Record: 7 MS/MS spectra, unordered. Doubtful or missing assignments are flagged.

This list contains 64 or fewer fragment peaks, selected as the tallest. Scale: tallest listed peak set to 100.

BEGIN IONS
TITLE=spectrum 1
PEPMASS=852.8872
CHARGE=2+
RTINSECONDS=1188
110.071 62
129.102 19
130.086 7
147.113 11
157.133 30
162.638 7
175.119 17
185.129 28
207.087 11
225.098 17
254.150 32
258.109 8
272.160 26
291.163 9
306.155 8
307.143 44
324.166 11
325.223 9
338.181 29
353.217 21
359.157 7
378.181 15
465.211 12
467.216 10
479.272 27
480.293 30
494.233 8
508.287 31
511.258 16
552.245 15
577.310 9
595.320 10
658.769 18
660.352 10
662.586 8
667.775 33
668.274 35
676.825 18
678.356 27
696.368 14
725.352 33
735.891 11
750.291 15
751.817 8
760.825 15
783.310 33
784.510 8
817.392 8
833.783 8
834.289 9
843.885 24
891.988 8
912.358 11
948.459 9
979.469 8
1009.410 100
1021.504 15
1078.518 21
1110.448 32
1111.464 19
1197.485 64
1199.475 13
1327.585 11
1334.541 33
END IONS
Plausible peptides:
1. AISVHSTPEGC[+71.0371]SSAC[+57.0215]K: 0.75
Interpreted peaks:
- y1 +K, 147.113
- y2 +C[+57.0215], 307.143
- y3 +A, 378.181
- y4 +S, 465.211
- y5 +S, 552.245
- y7 +GC[+71.0371], 783.310
- y8 +E, 912.358
- y9 +P, 1009.410
- y10 +T, 1110.448
- y11 +S, 1197.485
- y12 +H, 1334.541
- y12^2, 667.775
- y14^2 +SV, 760.825
- b2 +AI, 185.129
- b3 +S, 272.160
- b5 +VH, 508.287
- b6 +S, 595.320
- b7 +T, 696.368
- b13, 1327.585
- y1-H2O, 129.102
- y1-NH3, 130.086
- y12-H2O^2, 658.769
- y14-H2O^2, 751.817
- b3-H2O, 254.150
- b4-H2O, 353.217
- b6-H2O, 577.310
- b7-H2O, 678.356
- a2, 157.133
- a5, 480.293
- precursor-H2O^2, 843.885
- internal HS-H2O, 207.087
- internal HS, 225.098
- internal SVH-H2O, 306.155
- internal SVH, 324.166
- imm H, 110.071
- y12^2 M+1, 668.274

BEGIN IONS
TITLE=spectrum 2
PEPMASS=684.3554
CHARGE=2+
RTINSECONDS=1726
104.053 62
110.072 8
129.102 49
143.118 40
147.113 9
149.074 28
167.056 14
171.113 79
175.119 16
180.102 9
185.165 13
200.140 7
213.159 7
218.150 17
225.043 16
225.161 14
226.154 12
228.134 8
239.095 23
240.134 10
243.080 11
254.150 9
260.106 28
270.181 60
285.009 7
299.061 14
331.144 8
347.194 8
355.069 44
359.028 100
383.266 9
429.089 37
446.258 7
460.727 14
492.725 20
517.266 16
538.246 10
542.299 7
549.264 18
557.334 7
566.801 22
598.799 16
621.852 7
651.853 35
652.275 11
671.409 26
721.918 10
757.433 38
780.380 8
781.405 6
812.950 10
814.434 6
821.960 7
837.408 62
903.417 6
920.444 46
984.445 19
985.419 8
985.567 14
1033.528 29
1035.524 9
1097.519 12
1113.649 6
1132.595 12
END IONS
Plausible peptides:
1. AVVLM[+15.9949]GKNTMMR via the M+1 peak: 0.99
Theoretical neutral mass: 1365.6931 Da
Bond coverage: 7 of 11
Interpreted peaks:
- y1 +R, 175.119
- y4 +TMM, 538.246
- y6 +KN, 780.380
- y7 +G, 837.408
- y8 +M[+15.9949], 984.445
- y8^2, 492.725
- y9 +L, 1097.519
- y9^2, 549.264
- y10^2 +V, 598.799
- b2 +AV, 171.113
- b3 +V, 270.181
- b4 +L, 383.266
- y8-CH4SO, 920.444
- y8-CH4SO^2, 460.727
- y9-CH4SO, 1033.528
- y9-CH4SO^2, 517.266
- y10-CH4SO, 1132.595
- y10-CH4SO^2, 566.801
- a2, 143.118
- precursor-CH4SO^2, 651.853
- imm M, 104.053

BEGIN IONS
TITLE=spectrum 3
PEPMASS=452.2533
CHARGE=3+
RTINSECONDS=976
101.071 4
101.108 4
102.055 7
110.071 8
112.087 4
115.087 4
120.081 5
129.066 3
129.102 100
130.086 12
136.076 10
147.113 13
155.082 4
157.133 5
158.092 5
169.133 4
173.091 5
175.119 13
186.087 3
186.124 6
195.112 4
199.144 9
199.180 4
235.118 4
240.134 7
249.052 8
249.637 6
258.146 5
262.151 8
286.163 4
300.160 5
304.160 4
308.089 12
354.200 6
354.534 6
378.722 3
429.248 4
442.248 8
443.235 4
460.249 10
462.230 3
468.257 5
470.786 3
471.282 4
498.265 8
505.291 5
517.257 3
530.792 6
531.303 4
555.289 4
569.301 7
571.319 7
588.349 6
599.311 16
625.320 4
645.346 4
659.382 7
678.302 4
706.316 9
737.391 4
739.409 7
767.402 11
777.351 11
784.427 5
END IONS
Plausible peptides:
1. [+26.0157]-SIRDTPAKNAQK: 0.85
Theoretical neutral mass: 1353.7365 Da
Bond coverage: 6 of 11
Interpreted peaks:
- y1 +K, 147.113
- y4 +NAQ, 460.249
- y5 +K, 588.349
- y6 +A, 659.382
- y7^2 +P, 378.722
- y8^2 +T, 429.248
- b4, 498.265
- b4^2, 249.637
- b5 +T, 599.311
- b5^2, 300.160
- b7 +PA, 767.402
- y1-H2O, 129.102
- y1-NH3, 130.086
- y2-NH3, 258.146
- y5-NH3, 571.319
- y5-NH3^2, 286.163
- y7-NH3, 739.409
- a2, 199.144
- imm Q, 101.071
- imm K, 101.108
- imm R-NH3, 112.087

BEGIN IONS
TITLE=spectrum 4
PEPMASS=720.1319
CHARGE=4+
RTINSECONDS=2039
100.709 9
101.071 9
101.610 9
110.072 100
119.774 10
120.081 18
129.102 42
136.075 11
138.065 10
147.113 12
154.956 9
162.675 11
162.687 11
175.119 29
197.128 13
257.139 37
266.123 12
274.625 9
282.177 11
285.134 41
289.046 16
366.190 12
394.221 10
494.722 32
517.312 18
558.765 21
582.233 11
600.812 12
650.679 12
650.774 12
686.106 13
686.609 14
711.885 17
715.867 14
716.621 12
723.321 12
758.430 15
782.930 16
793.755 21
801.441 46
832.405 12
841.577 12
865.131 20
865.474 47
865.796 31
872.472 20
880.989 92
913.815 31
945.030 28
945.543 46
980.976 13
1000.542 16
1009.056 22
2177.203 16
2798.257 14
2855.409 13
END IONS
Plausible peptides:
1. HFVDSHHQKPVNAIIEHVRDGSVVR via the M+1 peak: 0.90
Theoretical neutral mass: 2875.4954 Da
Bond coverage: 9 of 24
Interpreted peaks:
- y1 +R, 175.119
- y5, 517.312
- y14^2, 782.930
- y16^2 +PV, 880.989
- y17^2 +K, 945.030
- y18^2 +Q, 1009.056
- y24^3, 913.815
- b2 +HF, 285.134
- b6, 723.321
- b8^2 +HQ, 494.722
- b9^2 +K, 558.765
- y16-NH3^2, 872.472
- y18-NH3^2, 1000.542
- b3-H2O, 366.190
- a2, 257.139
- internal PV, 197.128
- internal HQ, 266.123
- internal HQK, 394.221
- imm Q, 101.071
- imm H, 110.072
- imm F, 120.081

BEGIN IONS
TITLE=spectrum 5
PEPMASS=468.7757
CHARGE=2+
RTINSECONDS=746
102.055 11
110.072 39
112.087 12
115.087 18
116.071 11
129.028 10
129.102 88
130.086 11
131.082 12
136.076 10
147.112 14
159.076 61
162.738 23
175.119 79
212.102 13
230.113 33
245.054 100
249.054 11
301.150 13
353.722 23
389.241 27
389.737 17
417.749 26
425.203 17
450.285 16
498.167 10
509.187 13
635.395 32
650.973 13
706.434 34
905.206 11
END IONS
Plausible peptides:
1. TGAAGKFKR via the M+1 peak: 0.99
Theoretical neutral mass: 934.5348 Da
Bond coverage: 6 of 8
Interpreted peaks:
- y1 +R, 175.119
- y3 +FK, 450.285
- y5 +GK, 635.395
- y6 +A, 706.434
- y6^2, 353.722
- y7^2 +A, 389.241
- y8^2 +G, 417.749
- b2 +TG, 159.076
- b3 +A, 230.113
- b4 +A, 301.150
- b3-H2O, 212.102
- a2, 131.082
- imm R-NH3, 112.087

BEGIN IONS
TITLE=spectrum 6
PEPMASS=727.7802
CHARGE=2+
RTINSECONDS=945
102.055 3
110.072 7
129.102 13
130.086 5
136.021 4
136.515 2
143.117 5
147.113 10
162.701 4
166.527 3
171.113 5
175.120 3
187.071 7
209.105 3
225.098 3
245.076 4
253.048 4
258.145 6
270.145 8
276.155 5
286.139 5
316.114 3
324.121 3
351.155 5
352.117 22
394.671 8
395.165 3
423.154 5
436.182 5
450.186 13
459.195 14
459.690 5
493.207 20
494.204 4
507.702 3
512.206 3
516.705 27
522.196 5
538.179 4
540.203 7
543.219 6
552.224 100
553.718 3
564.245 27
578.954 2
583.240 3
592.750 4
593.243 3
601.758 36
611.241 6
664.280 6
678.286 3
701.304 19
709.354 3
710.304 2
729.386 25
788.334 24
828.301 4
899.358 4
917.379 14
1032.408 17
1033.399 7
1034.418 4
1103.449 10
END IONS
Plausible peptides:
1. TC[+47.9847]VADESHAGC[+57.0215]EK: 0.90
Theoretical neutral mass: 1453.5450 Da
Bond coverage: 11 of 12
Interpreted peaks:
- y1 +K, 147.113
- y2 +E, 276.155
- y3 +C[+57.0215], 436.182
- y4 +G, 493.207
- y5 +A, 564.245
- y6 +H, 701.304
- y6^2, 351.155
- y7 +S, 788.334
- y7^2, 394.671
- y8 +E, 917.379
- y8^2, 459.195
- y9 +D, 1032.408
- y9^2, 516.705
- y10 +A, 1103.449
- y10^2, 552.224
- y11^2 +V, 601.758
- b2 +TC[+47.9847], 253.048
- b3 +V, 352.117
- b4 +A, 423.154
- b5 +D, 538.179
- y1-H2O, 129.102
- y1-NH3, 130.086
- y2-H2O, 258.145
- y8-H2O^2, 450.186
- y9-H2O^2, 507.702
- y10-H2O^2, 543.219
- y11-H2O^2, 592.750
- y11-NH3^2, 593.243
- a3, 324.121
- internal VA-CO, 143.117
- internal VA, 171.113
- internal AD, 187.071
- internal HA, 209.105
- internal SH, 225.098
- internal DE, 245.076
- internal VAD, 286.139
- internal ADE, 316.114
- imm E, 102.055
- imm H, 110.072

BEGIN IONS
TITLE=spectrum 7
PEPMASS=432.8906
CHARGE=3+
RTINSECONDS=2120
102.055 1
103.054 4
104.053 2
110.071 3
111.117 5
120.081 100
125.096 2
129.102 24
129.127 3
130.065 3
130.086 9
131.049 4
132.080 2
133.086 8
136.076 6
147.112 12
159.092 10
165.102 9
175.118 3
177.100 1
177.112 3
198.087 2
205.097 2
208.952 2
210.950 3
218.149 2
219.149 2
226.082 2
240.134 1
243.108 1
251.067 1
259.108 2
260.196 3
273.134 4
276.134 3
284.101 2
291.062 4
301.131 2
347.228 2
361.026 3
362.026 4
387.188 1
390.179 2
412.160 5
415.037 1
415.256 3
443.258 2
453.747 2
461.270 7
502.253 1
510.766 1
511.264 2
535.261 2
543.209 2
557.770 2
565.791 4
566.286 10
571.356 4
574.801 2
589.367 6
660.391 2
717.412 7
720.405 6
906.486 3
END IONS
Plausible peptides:
1. FQNWMKNSLK via the M+1 peak: 0.99
Theoretical neutral mass: 1294.6492 Da
Bond coverage: 9 of 9
Interpreted peaks:
- y1 +K, 147.112
- y2 +L, 260.196
- y3 +S, 347.228
- y4 +N, 461.270
- y5 +K, 589.367
- y6 +M, 720.405
- y7 +W, 906.486
- y7^2, 453.747
- y8^2 +N, 510.766
- y9^2 +Q, 574.801
- b2 +FQ, 276.134
- b3 +N, 390.179
- y1-H2O, 129.102
- y1-NH3, 130.086
- y4-H2O, 443.258
- y5-H2O, 571.356
- y8-NH3^2, 502.253
- y9-H2O^2, 565.791
- y9-NH3^2, 566.286
- b2-NH3, 259.108
- internal QN, 243.108
- internal NW-CO, 273.134
- internal NW, 301.131
- imm M, 104.053
- imm F, 120.081
- imm W, 159.092
- y8^2 M+1, 511.264

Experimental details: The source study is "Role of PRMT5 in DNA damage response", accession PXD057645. The sample originates from Homo sapiens. The study examines PRMT5, a symmetric arginine dimethyltransferase, and its interacting nuclear and mitochondrial proteins in human cells, and evaluates arginine methylation of these partners. The protein sample was treated with trypsin for digestion. Spectra were acquired by HCD fragmentation; the instrument was Orbitrap Exploris 240.